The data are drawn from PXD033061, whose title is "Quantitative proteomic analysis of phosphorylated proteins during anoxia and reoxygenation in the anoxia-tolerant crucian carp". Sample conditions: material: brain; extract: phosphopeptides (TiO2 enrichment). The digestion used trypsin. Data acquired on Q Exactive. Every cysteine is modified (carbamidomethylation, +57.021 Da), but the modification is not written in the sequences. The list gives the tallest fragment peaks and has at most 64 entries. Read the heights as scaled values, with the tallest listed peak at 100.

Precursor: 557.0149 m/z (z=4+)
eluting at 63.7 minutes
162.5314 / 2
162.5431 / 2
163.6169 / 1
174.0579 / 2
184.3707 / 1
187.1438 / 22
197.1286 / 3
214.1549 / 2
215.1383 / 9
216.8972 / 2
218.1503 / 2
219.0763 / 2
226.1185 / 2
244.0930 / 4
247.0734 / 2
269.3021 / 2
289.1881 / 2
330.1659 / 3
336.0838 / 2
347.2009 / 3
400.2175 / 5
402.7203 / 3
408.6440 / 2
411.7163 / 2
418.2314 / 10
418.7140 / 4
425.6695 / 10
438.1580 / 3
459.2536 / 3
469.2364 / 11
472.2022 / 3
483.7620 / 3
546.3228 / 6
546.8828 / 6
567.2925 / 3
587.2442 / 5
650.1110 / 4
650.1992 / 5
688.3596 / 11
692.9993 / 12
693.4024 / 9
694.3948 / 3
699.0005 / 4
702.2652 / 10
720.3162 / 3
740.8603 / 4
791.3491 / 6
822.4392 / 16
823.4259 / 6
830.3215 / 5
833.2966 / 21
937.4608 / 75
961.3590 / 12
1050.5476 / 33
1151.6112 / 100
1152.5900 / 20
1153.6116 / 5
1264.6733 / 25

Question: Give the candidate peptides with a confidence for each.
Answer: MDKNNDDQITLDEFKEAAK
Match probability: 0.99

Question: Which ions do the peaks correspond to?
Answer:
187.1438 internal IT-CO
197.1286 internal IT-H2O
215.1383 internal IT
218.1503 y2
219.0763 a2
244.0930 internal DQ
247.0734 b2
289.1881 y3
330.1659 internal TLD
347.2009 y6++
400.2175 y4-H2O
402.7203 y7-H2O++
408.6440 b7-NH3++
411.7163 y7++
418.2314 y4
469.2364 y8++
472.2022 internal DDQI
546.3228 y5
567.2925 y10-H2O++
688.3596 y12-NH3++
693.4024 y6
822.4392 y7
833.2966 b7
937.4608 y8
961.3590 b8
1050.5476 y9
1151.6112 y10
1264.6733 y11

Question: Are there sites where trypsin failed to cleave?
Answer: 2 missed: after K3 and K15.

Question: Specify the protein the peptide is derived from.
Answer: Visinin-like protein 1b (vsnl1b, A0A6P6LMU4, Carassius auratus), residues 158 to 176.